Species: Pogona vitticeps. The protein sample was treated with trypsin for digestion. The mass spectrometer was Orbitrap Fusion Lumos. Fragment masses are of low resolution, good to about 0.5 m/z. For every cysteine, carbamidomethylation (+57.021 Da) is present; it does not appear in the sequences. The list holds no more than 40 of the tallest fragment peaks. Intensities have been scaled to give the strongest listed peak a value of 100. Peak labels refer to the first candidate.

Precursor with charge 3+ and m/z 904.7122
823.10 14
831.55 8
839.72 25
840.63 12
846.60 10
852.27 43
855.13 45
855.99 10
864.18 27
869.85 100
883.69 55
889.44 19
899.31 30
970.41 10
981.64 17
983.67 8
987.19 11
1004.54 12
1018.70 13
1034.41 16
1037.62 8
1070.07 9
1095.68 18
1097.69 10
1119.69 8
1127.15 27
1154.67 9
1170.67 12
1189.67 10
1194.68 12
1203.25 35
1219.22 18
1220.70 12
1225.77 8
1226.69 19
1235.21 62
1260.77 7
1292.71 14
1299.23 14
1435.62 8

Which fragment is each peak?
1004.54,y9
1435.62,y13
981.64,y18^2+
1154.67,y21^2+ +DCA
1219.22,y22^2+ +E
1292.71,y23^2+ +M[+15.9949]
1034.41,b9
855.13,b15^2+
983.67,b17^2+ +PC
1127.15,b20^2+ +ATD
1170.67,b21^2+ +S
1235.21,b22^2+ +E
1299.23,b23^2+ +K

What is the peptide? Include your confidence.
KM[+15.9949]EDCAPADSRESSQPCATDSEKP 0.99

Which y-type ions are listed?
y9, y13, y18, y21, y22 and y23.

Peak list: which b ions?
b9, b15, b17, b20, b21, b22 and b23.

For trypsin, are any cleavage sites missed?
2 skipped, after K1 and R11.

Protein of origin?
Alpha-2-antiplasmin (SERPINF2, A0A6J0UEP6), residues 506 to 529.